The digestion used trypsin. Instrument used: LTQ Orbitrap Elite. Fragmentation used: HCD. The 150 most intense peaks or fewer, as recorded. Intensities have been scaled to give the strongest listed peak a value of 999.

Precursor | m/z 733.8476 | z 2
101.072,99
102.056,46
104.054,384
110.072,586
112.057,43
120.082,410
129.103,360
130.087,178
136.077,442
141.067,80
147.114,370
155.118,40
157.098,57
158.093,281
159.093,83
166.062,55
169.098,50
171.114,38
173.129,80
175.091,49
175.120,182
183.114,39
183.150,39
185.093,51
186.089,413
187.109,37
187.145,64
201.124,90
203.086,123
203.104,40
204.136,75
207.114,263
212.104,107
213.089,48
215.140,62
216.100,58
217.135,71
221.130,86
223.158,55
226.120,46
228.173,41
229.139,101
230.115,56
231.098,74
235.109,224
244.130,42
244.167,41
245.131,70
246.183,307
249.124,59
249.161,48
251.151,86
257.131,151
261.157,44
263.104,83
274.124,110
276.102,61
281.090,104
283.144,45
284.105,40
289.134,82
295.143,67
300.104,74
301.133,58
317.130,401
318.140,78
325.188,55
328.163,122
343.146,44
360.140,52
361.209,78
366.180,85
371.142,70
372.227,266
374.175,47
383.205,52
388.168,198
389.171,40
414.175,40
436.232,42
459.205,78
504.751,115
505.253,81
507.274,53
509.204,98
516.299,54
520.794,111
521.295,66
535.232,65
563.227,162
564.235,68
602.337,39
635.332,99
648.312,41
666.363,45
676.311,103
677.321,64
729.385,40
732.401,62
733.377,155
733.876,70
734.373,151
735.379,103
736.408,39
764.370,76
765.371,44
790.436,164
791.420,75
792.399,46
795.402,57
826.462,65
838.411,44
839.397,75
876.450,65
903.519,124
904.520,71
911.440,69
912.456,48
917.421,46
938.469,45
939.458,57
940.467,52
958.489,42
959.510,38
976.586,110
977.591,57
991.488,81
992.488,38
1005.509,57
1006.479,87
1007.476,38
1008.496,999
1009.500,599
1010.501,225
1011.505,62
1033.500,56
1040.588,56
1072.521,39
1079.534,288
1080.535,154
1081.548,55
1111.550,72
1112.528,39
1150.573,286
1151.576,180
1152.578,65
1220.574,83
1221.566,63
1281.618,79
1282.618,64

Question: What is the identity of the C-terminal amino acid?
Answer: Residue: arginine (R).

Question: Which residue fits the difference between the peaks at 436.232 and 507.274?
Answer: Measured gap 71.042 versus residue mass 71.037: a match to alanine (A).

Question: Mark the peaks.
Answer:
101.072: immonium Q
102.056: immonium E
104.054: immonium M
120.082: immonium F
158.093: a2
175.120: y1
186.089: b2
274.124: internal-AMA
289.134: a3
300.104: b3-NH3
317.130: b3
371.142: b4-NH3
374.175: y6-NH3(2+)
388.168: b4
389.171: b4 isotope
436.232: y3
459.205: b5
504.751: y8(2+)
505.253: y8(2+) isotope
507.274: y4
635.332: y5
764.370: y6
765.371: y6 isotope
911.440: y7
1008.496: y8
1009.500: y8 isotope
1010.501: y8 2nd isotope
1011.505: y8 3rd isotope
1079.534: y9
1080.535: y9 isotope
1150.573: y10
1151.576: y10 isotope
1152.578: y10 2nd isotope
1281.618: y11
1282.618: y11 isotope

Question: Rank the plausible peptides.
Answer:
#1 NAMAAPFEQAFNR, 0.99

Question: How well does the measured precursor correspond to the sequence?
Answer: That is an error of +2.3 ppm, since the calculated m/z is 733.8459.